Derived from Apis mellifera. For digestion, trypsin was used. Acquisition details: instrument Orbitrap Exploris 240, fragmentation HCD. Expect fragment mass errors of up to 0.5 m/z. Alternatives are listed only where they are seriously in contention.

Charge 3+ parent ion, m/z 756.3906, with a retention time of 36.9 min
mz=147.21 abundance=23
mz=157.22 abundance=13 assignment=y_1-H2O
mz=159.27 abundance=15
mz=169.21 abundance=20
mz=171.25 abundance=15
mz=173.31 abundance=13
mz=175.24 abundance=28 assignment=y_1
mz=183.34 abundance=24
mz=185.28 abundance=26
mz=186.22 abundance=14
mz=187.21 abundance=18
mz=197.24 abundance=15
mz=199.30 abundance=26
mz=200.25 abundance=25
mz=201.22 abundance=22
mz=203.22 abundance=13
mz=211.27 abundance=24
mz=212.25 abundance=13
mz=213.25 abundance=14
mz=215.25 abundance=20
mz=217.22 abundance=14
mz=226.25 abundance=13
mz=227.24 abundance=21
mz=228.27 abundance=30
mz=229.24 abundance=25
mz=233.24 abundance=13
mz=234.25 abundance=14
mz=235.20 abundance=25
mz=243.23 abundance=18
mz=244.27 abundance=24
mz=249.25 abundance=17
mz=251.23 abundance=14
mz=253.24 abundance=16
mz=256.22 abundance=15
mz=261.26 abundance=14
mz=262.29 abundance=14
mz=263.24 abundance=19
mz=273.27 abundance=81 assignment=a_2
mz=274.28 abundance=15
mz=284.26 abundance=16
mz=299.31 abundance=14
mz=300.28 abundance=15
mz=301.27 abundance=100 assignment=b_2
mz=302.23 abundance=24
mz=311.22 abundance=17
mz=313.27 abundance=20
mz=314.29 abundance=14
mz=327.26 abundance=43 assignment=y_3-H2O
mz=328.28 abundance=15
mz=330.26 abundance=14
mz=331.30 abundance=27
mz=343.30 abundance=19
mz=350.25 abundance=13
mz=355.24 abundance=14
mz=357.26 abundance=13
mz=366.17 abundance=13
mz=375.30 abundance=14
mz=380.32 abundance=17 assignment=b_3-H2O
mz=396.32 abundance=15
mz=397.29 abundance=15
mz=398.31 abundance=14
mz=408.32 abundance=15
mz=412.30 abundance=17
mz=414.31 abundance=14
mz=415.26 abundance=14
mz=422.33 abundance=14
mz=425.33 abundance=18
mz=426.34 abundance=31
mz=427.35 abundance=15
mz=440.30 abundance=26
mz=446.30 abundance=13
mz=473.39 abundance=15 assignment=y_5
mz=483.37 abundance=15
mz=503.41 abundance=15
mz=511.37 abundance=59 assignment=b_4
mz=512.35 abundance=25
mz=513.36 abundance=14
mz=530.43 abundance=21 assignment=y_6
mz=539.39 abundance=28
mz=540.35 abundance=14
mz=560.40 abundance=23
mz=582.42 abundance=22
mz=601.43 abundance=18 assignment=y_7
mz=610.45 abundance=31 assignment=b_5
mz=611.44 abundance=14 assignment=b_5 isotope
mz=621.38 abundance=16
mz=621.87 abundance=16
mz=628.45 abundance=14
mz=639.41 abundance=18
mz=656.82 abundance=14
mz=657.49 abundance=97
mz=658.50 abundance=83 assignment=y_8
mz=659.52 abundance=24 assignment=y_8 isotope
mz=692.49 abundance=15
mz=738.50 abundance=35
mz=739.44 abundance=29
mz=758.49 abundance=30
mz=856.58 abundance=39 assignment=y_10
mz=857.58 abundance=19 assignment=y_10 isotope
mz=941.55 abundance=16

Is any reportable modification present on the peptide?
No modification to report.

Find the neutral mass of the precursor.
2266.150 Da, where the mass equals 3 times (m/z − 1.00728).

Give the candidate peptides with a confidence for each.
HYPLVDHTYDAVVVGAGGAGLR [confident, 99%]